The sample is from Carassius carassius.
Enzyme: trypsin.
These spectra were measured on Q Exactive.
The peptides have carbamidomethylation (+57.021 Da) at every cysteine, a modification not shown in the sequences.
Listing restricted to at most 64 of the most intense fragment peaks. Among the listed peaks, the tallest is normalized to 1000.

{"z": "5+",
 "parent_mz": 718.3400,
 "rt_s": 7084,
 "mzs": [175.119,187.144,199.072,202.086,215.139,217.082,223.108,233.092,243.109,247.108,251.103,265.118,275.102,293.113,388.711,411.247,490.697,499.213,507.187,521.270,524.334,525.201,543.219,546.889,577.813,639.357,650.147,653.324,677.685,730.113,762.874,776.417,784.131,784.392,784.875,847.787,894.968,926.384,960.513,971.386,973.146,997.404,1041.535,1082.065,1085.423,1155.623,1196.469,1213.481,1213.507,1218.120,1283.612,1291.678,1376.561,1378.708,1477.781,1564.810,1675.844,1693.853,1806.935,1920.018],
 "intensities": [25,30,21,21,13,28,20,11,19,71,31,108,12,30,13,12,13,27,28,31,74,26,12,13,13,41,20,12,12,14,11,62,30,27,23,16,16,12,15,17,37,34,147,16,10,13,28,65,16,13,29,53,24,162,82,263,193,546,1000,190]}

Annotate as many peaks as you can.
175.12 y1, 411.25 y3, 524.33 y4, 639.36 y5, 776.42 y6, 388.71 y6²⁺, 1041.54 y8, 521.27 y8²⁺, 577.81 y9²⁺, 1291.68 y10, 1378.71 y11, 1477.78 y12, 1564.81 y13, 1693.85 y14, 1806.94 y15, 1920.02 y16, 960.51 y16²⁺, 1218.12 y20²⁺, 293.11 b2, 1675.84 y14-H2O, 894.97 y15-H2O²⁺, 275.10 b2-H2O, 525.20 b4-H2O, 265.12 a2, 199.07 int(SE-H2O), 217.08 int(SE), 223.11 int(YS-CO), 233.09 int(YS-H2O), 243.11 int(NQ), 251.10 int(YS)

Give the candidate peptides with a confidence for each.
{"EYYSEADASHCINQILESVSHIHQHDIVHR": "confident"}

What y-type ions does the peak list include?
y1, y3, y4, y5, y6, y8, y9, y10, y11, y12, y13, y14, y15, y16 and y20.

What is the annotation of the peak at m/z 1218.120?
m/z 1218.120 represents y20²⁺, namely the last 20 residues (CINQILESVSHIHQHDIVHR), charge 2+.